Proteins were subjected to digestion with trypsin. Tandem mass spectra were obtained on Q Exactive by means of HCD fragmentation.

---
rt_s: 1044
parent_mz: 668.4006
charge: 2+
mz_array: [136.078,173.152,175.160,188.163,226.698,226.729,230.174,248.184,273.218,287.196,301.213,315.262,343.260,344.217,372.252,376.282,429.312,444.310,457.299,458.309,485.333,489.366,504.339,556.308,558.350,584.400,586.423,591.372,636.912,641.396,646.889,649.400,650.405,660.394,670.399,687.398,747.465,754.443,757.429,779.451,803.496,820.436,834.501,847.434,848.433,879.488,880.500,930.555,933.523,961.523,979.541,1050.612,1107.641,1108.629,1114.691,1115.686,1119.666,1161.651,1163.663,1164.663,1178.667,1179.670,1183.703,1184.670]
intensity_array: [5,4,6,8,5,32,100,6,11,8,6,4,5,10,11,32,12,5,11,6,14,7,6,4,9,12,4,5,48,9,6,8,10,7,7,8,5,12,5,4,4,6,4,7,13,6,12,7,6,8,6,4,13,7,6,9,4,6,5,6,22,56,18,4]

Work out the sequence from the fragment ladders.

Precursor neutral mass is 1334.787 Da (m/z 668.4006, charge state 2+).

Reading the y ions from the C-terminus, with water plus a proton (19.018) as the start:
y1 376.282: +357.264 = K(+229.16)
y2 489.366: +113.084 = L/I
y3 649.400: +160.034 = C(+57.02)
y5 879.488: +230.088 = possibly E + T (order not shown)
Step from the final y ion to the whole peptide (MH+): 456.31 = possibly A + R, or L/I + N, or Q + V, after taking off the terminal +229.16 (order not shown)

The b series goes from the N-terminus, and its starting value is a proton (1.007):
b1 287.196: +286.189 = G with the terminal +229.16
b2 344.217: +57.021 = G
b3 457.299: +113.082 = L/I
b4 558.350: +101.051 = T
b5 687.398: +129.048 = E
b6 847.434: +160.036 = C(+57.02)
Last b ion to MH+ minus water: 470.35 = possibly K(+229.16) + L/I (order not shown)

Match = (+229.16)-GGITEC(+57.02)LK(+229.16), mass (calc.) = 1334.763 Da. The mass differences alone cannot distinguish L from I.

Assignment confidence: very strong, 99%
Fragment assignments:
  230.174 intact tag
  287.196 b1
  344.217 b2
  376.282 y1
  429.312 a3
  457.299 b3
  458.309 b3+i
  489.366 y2
  558.350 b4
  649.400 y3
  687.398 b5
  847.434 b6
  879.488 y5